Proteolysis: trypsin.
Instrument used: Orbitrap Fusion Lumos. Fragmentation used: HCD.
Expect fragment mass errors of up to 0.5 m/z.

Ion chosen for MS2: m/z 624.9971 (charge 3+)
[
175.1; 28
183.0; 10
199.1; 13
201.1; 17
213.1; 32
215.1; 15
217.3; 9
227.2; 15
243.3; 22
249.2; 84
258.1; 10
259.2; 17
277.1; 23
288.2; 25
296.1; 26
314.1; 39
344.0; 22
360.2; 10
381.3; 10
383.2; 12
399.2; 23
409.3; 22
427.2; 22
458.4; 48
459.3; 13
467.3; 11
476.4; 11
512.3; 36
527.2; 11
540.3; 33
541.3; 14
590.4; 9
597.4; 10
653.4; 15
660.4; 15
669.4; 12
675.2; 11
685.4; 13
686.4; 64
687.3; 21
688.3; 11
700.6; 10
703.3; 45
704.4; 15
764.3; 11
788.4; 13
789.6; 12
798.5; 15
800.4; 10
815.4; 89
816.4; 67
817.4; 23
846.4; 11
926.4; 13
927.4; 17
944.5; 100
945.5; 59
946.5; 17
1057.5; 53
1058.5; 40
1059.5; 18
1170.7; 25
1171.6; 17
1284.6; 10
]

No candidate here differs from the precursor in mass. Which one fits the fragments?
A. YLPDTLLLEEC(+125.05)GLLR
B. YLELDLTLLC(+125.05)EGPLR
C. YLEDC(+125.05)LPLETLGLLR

A, i.e. YLPDTLLLEEC(+125.05)GLLR. The b and y ion matches total 15 for A, 4 for B and 6 for C.

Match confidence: almost certain
Interpreted peaks: 175.1: y(1)+; 201.1: y(3)++; 249.2: a(2)+; 259.2: b(2)-H2O+; 277.1: b(2)+; 288.2: y(2)+; 458.4: y(4)+; 459.3: y(4)+ isotope; 590.4: b(5)+; 685.4: b(6)-H2O+; 686.4: y(5)+; 687.3: y(5)+ isotope; 703.3: b(6)+; 704.4: b(6)+ isotope; 798.5: b(7)-H2O+ or y(6)-NH3+; 815.4: y(6)+; 927.4: y(7)-NH3+; 944.5: y(7)+; 945.5: y(7)+ isotope; 1057.5: y(8)+; 1058.5: y(8)+ isotope; 1170.7: y(9)+; 1171.6: y(9)+ isotope